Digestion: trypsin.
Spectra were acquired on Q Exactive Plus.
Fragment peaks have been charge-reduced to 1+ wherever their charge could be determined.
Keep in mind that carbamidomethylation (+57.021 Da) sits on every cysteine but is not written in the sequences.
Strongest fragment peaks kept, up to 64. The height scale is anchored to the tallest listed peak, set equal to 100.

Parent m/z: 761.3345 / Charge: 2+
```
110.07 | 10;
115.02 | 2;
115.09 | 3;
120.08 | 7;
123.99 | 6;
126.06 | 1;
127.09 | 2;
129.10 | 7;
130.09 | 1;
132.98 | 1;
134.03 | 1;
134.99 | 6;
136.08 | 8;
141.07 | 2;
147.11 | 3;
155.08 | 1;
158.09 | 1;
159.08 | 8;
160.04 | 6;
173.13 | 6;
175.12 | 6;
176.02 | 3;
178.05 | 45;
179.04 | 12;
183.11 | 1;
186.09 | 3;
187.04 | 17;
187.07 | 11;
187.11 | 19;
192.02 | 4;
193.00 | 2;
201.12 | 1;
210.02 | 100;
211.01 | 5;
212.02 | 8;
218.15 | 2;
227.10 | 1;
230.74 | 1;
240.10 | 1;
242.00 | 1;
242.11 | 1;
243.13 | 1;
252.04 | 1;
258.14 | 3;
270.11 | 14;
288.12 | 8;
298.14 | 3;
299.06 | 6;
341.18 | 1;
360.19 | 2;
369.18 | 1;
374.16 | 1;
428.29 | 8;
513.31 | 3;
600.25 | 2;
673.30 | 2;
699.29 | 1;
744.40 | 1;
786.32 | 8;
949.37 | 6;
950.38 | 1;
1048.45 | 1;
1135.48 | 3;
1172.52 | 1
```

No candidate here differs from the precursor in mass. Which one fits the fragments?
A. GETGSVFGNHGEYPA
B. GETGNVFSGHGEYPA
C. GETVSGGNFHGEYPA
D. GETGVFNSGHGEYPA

Candidate C: GETVSGGNFHGEYPA.

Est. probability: 99%
Peak annotations:
- 110.07: immonium H
- 120.08: immonium F
- 136.08: immonium Y
- 159.08: a2
- 187.07: b2
- 187.11: y2
- 270.11: b3-H2O
- 288.12: b3
- 369.18: b4-H2O
- 673.30: y6
- 1048.45: y10
- 1135.48: y11
- 1172.52: b12